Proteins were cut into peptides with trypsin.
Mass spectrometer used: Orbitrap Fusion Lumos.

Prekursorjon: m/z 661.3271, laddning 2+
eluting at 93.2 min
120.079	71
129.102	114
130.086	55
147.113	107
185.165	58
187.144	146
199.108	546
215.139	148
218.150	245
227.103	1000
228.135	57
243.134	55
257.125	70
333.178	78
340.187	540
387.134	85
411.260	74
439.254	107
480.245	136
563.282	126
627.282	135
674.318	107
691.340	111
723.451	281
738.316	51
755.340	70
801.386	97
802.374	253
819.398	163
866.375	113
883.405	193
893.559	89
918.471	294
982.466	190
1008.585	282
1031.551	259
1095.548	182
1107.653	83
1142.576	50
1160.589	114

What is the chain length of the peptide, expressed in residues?
The peptide is 11 residues long.

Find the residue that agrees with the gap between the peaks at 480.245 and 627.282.
Taking the difference yields 147.037, in agreement with methionine (M) with oxidation, residue mass 147.035.

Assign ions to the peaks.
mz,ion
120.079,F immonium
129.102,y1-H2O
130.086,y1-NH3
147.113,y1
199.108,a2
215.139,EL-CO internal
218.150,y2
227.103,b2
228.135,VQ internal
243.134,EL internal
257.125,QQ internal
333.178,y3
340.187,b3
411.260,a4
439.254,b4
480.245,y4
563.282,y5-CH4SO
627.282,y5
691.340,y6-CH4SO
738.316,y6-NH3
755.340,y6
819.398,y7-CH4SO
866.375,y7-NH3
883.405,y7
918.471,y8-CH4SO
982.466,y8
1031.551,y9-CH4SO
1095.548,y9
1160.589,y10-CH4SO

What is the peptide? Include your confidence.
* PELVQQM(ox)FDAK - 0.99

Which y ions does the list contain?
y1, y2, y3, y4, y5, y6, y7, y8 and y9.

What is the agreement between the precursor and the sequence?
Error +1.0 ppm vs. calculated m/z 661.3265.

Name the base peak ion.
Ion: b2. m/z: 227.103. Corresponds to the first 2 residues (PE), charge 1+.

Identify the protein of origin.
Tubulin beta chain (g.28965, A0A1B6FQ04, Cuerna arida), residues 287 to 297; number of other genes with the same peptide: 1.